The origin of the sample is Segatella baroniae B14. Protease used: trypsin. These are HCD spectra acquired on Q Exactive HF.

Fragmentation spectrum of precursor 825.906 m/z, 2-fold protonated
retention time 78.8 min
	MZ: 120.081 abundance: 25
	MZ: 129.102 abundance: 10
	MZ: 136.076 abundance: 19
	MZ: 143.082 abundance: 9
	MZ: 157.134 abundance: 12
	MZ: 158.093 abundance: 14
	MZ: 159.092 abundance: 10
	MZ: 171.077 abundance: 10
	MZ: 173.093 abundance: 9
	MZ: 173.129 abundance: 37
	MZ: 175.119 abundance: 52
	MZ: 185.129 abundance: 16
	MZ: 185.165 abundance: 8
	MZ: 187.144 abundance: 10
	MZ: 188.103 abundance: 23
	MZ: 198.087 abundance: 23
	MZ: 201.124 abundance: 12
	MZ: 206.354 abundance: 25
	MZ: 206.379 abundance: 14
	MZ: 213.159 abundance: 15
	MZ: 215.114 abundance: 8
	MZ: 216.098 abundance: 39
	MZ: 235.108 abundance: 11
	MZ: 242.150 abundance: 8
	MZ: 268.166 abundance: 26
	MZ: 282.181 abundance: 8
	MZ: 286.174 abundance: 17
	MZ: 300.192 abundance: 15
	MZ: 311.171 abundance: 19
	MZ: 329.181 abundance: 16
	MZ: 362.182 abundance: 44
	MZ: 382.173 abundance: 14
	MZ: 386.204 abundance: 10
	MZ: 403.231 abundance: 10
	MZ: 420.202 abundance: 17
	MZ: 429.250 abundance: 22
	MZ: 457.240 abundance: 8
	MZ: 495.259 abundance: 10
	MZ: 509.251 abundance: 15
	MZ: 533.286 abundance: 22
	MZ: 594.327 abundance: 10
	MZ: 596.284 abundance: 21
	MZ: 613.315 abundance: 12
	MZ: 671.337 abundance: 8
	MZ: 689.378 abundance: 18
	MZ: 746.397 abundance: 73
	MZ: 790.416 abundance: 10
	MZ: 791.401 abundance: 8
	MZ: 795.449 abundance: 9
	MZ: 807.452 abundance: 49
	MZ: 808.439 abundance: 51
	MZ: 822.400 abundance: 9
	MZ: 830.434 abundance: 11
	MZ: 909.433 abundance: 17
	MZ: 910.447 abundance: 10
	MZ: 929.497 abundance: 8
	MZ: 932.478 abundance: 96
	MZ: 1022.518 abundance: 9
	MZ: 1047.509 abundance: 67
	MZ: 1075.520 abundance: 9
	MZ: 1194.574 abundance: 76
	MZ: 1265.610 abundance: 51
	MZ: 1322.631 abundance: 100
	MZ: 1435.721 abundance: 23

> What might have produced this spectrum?
1) NTLGAFDWGGVIMNR - 0.99

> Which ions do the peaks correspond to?
  175.119 y1
  420.202 y3
  533.286 y4
  689.378 y6
  746.397 y7
  932.478 y8
  1047.509 y9
  1194.574 y10
  1265.610 y11
  1322.631 y12
  1435.721 y13
  216.098 b2
  329.181 b3
  386.204 b4
  457.240 b5
  158.093 y1-NH3
  198.087 b2-H2O
  311.171 b3-H2O
  188.103 a2
  185.165 internal-VI-CO
  213.159 internal-VI
  242.150 internal-LGA
  120.081 immonium F
  159.092 immonium W